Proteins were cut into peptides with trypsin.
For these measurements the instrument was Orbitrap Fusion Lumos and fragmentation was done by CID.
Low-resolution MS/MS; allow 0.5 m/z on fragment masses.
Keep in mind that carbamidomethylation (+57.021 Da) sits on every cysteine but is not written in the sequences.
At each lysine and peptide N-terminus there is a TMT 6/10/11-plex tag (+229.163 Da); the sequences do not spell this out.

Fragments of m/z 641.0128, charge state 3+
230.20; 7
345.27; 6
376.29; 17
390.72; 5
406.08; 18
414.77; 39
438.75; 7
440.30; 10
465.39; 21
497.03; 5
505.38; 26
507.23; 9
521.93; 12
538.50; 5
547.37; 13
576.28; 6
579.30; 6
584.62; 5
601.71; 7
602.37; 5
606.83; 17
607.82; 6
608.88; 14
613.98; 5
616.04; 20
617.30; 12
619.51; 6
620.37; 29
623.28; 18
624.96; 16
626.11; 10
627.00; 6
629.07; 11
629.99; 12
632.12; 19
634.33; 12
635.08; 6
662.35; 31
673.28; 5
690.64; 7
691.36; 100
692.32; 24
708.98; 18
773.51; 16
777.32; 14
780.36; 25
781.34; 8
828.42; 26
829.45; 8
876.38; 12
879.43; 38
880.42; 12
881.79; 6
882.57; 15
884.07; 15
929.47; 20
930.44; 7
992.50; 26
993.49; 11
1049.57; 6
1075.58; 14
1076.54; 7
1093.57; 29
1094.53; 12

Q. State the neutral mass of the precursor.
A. With 1.00728 as the proton mass, (m/z − 1.00728) × 3 = 1920.017 Da.

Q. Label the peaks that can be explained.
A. 376.29 y1+, 505.38 y2+, 634.33 y3+, 691.36 y4+, 828.42 y5+, 414.77 y5++, 929.47 y6+, 465.39 y6++, 521.93 y7++, 617.30 b3+, 780.36 b4+, 390.72 b4++, 879.43 b5+, 992.50 b6+, 497.03 b6++, 1093.57 b7+, 547.37 b7++, 616.04 b8++, 708.98 b10++, 773.51 b11++, 673.28 y4-H2O+, 1075.58 b7-H2O+, 538.50 b7-H2O++, 606.83 b8-H2O++, 440.30 b2-NH3+ or b5++, 692.32 y4+ M+1, 781.34 b4+ M+1, 829.45 y5+ M+1, 880.42 b5+ M+1, 930.44 y6+ M+1, 993.49 b6+ M+1, 1094.53 b7+ M+1

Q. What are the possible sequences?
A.
1. NLCYVITHGEEK | confident

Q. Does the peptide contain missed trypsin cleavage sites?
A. No site was missed.

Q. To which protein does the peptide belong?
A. Myosin regulatory light chain 10 (Myl10, Q62082), residues 190 to 201.

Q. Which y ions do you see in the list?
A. y1, y2, y3, y4, y5, y6 and y7.